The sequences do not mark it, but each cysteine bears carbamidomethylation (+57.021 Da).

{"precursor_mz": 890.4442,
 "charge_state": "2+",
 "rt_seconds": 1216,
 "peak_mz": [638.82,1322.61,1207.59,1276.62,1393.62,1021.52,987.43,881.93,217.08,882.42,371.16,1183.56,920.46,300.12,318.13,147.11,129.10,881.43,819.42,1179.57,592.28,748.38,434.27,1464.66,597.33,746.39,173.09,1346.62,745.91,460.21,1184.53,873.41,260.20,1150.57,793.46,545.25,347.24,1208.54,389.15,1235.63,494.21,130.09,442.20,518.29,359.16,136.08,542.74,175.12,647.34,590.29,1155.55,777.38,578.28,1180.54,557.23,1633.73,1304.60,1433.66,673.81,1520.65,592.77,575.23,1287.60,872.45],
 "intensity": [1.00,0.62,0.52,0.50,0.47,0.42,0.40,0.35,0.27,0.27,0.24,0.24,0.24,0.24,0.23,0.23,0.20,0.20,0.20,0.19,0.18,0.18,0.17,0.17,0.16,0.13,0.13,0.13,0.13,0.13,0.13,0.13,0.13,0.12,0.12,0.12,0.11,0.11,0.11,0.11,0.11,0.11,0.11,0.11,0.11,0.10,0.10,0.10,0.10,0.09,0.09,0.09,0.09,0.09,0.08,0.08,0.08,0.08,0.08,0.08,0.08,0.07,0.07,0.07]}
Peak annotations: {"147.11": "y1 +K", "260.20": "y2 +L", "347.24": "y3 +S", "434.27": "y4 +S", "597.33": "y5 +Y", "793.46": "y7 +PV", "1235.63": "y11", "745.91": "y13^2+ +VR", "389.15": "b3 +CEV", "545.25": "b4 +R", "987.43": "b8", "494.21": "b8^2+", "542.74": "b9^2+ +P", "1183.56": "b10 +V", "592.28": "b10^2+", "1346.62": "b11 +Y", "673.81": "b11^2+", "1433.66": "b12 +S", "129.10": "y1-H2O", "130.09": "y1-NH3", "1155.55": "a10", "881.43": "parent-H2O^2+", "881.93": "parent-NH3^2+", "136.08": "Imm-Y"}
Best hit: CEVRPCGQPVYSSLK
P(correct): 0.99
Elemental formula: C75H122N22O24S2; Calculated mass: 1778.8444 Da; Mass error: +16.5 ppm; Backbone bonds with an ion: 10 of 14; Protein's organism: Homo sapiens; Precursor neutral mass: 1778.874 Da; Order not fixed by the main ion series: C1-E2, P5-Q8

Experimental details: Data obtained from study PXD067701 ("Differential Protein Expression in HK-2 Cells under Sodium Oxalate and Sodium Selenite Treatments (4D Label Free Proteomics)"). This sample is of Homo sapiens origin. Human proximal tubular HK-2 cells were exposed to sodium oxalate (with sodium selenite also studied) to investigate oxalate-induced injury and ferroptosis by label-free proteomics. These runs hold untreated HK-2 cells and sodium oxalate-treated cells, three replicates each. Conditions of this sample: strain: HK-2; material: cells. Enzyme used for proteolysis: trypsin. Fragmentation by HCD; spectra measured on Q Exactive.